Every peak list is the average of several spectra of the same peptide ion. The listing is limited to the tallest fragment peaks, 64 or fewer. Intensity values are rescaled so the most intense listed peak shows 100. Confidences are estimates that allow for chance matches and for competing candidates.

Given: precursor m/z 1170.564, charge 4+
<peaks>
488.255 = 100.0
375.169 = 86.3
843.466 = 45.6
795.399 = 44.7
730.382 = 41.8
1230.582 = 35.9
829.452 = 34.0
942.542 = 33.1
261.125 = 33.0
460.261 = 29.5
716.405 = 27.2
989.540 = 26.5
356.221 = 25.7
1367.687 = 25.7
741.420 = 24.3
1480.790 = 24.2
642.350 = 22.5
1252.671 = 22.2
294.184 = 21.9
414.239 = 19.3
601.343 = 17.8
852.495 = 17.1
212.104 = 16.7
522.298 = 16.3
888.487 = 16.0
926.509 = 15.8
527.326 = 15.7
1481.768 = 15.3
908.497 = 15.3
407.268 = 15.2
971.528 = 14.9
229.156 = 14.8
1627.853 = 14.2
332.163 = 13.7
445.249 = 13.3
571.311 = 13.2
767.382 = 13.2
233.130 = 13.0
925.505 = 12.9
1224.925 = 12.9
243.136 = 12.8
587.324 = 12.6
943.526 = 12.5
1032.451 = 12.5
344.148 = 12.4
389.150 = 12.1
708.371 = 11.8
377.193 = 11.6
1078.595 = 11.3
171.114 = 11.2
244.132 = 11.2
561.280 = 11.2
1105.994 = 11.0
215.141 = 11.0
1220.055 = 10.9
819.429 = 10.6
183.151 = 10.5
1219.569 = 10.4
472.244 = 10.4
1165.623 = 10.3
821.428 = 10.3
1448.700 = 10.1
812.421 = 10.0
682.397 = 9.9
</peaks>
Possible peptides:
1. GLKDLDVFTPPTFDDEEVAEHTN[+0.9840]LETHFIDSSGLISWDLFK, 99%
Molecular formula: C213H312N48O71
Intensity explained: 33%
Backbone bonds with an ion: 19 of 40
Protein: Ribosomal protein S12 methylthiotransferase accessory factor YcaO (ycaO, P75838)
Position in protein: 296-336
Organism: Escherichia coli
Interpreted peaks:
<peaks>
488.255 = 100.0 <?>
375.169 = 86.3 <?>
843.466 = 45.6 <?>
795.399 = 44.7 <y6>
730.382 = 41.8 <?>
1230.582 = 35.9 <?>
829.452 = 34.0 <?>
942.542 = 33.1 <?>
261.125 = 33.0 <?>
460.261 = 29.5 <?>
716.405 = 27.2 <?>
989.540 = 26.5 <b9>
356.221 = 25.7 <?>
1367.687 = 25.7 <y12>
741.420 = 24.3 <b7>
1480.790 = 24.2 <y13>
642.350 = 22.5 <b6>
1252.671 = 22.2 <y11>
294.184 = 21.9 <y2>
414.239 = 19.3 <b4>
601.343 = 17.8 <?>
852.495 = 17.1 <?>
212.104 = 16.7 <?>
522.298 = 16.3 <y4>
888.487 = 16.0 <b8>
926.509 = 15.8 <?>
527.326 = 15.7 <b5>
1481.768 = 15.3 <?>
908.497 = 15.3 <y7>
407.268 = 15.2 <y3>
971.528 = 14.9 <b9-H2O>
229.156 = 14.8 <?>
1627.853 = 14.2 <y14>
332.163 = 13.7 <?>
445.249 = 13.3 <internal VFTP>
571.311 = 13.2 <?>
767.382 = 13.2 <?>
233.130 = 13.0 <?>
925.505 = 12.9 <?>
1224.925 = 12.9 <?>
243.136 = 12.8 <?>
587.324 = 12.6 <?>
943.526 = 12.5 <?>
1032.451 = 12.5 <?>
344.148 = 12.4 <internal DLD>
389.150 = 12.1 <internal SWD>
708.371 = 11.8 <y5>
377.193 = 11.6 <?>
1078.595 = 11.3 <y9>
171.114 = 11.2 <b2>
244.132 = 11.2 <?>
561.280 = 11.2 <?>
1105.994 = 11.0 <?>
215.141 = 11.0 <?>
1220.055 = 10.9 <?>
819.429 = 10.6 <?>
183.151 = 10.5 <?>
1219.569 = 10.4 <?>
472.244 = 10.4 <internal KDLD>
1165.623 = 10.3 <y10>
821.428 = 10.3 <?>
1448.700 = 10.1 <?>
812.421 = 10.0 <?>
682.397 = 9.9 <?>
</peaks>

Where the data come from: Species of origin: Escherichia coli. Fragmentation method: HCD.